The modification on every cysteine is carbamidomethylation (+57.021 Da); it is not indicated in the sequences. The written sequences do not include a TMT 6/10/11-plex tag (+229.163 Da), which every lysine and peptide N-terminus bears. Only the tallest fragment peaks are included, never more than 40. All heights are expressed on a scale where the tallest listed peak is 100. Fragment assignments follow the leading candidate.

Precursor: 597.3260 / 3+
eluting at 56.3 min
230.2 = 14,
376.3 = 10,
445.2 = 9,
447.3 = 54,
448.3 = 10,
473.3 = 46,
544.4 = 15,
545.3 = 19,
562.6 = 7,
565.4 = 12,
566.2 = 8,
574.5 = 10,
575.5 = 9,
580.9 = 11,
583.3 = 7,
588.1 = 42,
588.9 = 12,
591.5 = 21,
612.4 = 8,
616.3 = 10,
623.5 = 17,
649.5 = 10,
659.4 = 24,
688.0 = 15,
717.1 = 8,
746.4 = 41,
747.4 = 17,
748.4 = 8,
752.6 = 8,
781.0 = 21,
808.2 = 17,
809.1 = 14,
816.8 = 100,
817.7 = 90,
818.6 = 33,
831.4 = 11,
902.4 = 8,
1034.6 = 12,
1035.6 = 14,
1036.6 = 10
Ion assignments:
y_1	376.3
y_2	473.3
y_7++	544.4
y_8++	588.1
y_9++	623.5
y_10++	688.0
y_11++	752.6
b_3	545.3
b_4	616.3
b_6	831.4
b_7	902.4
b_10++	659.4
y_3-NH3	612.4
parent-H2O+++	591.5
Proposed sequence: GEEASQAQMRPK
Certainty: 99%
Other possibilities: nothing close
Mods: only the fixed ones
Chemical formula: C69[13C]8H130N20[15N]2O24S
Theoretical neutral mass: 1788.9558 Da
Share of listed intensity explained: 31%
From protein: Dystonin (DST, Q03001)
Residues: 5752-5763
Precursor neutral mass: 1788.956 Da

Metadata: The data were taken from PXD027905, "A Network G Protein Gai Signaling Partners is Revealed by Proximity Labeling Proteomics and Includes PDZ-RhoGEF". Organism: Homo sapiens. Proteins were cut into peptides with trypsin. MS instrument: Orbitrap Fusion | fragmentation: CID. The fragment scans are low resolution (about ±0.5 m/z).